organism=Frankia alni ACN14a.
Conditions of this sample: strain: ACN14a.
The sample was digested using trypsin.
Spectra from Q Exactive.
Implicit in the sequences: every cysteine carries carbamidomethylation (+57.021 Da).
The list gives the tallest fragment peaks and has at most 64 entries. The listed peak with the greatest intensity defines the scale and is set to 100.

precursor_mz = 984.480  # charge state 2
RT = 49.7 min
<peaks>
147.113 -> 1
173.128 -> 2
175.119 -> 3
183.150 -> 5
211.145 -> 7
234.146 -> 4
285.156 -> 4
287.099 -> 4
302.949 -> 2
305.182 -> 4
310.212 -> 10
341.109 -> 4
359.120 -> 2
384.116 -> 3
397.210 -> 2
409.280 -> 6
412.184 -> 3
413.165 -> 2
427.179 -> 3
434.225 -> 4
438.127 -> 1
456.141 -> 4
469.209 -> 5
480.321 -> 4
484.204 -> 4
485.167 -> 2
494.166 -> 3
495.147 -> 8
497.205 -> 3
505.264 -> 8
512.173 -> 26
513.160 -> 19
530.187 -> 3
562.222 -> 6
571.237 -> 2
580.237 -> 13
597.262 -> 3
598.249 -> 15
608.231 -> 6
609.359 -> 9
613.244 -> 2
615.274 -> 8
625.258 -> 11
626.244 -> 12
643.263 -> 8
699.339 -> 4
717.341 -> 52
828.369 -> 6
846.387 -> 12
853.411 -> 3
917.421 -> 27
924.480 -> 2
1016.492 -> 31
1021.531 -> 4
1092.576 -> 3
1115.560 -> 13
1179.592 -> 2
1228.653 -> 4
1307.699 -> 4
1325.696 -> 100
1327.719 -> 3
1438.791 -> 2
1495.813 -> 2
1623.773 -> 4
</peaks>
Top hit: EGGDNGLPLVVAEPDAEASK [99%]
Modifications: none | Theoretical neutral mass: 1966.9484 Da | Protein's organism: Frankia alni | Precursor neutral mass: 1966.945 Da
Annotated peaks: 147.11 = y1+; 183.15 = LP-CO internal; 211.15 = LP internal; 234.15 = y2+; 285.16 = NGL internal; 287.10 = GDN internal; 305.18 = y3+; 310.21 = PLV internal; 341.11 = b4-H2O+; 359.12 = b4+; 397.21 = VAEP internal; 409.28 = PLVV internal; 413.17 = AEPD internal; 434.23 = y4+; 456.14 = b5-NH3+; 480.32 = PLVVA internal; 484.20 = PDAEA internal; 505.26 = y5+; 512.17 = b6-H2O+; 513.16 = b6-NH3+; 530.19 = b6+; 571.24 = PDAEAS internal; 609.36 = PLVVAE internal; 615.27 = a7+; 625.26 = b7-H2O+; 626.24 = b7-NH3+; 643.26 = b7+; 699.34 = y7-H2O+; 717.34 = y7+; 828.37 = y8-H2O+; 846.39 = y8+; 853.41 = b9+; 917.42 = y9+; 1016.49 = y10+; 1115.56 = y11+; 1228.65 = y12+; 1307.70 = y13-H2O+; 1325.70 = y13+; 1438.79 = y14+; 1495.81 = y15+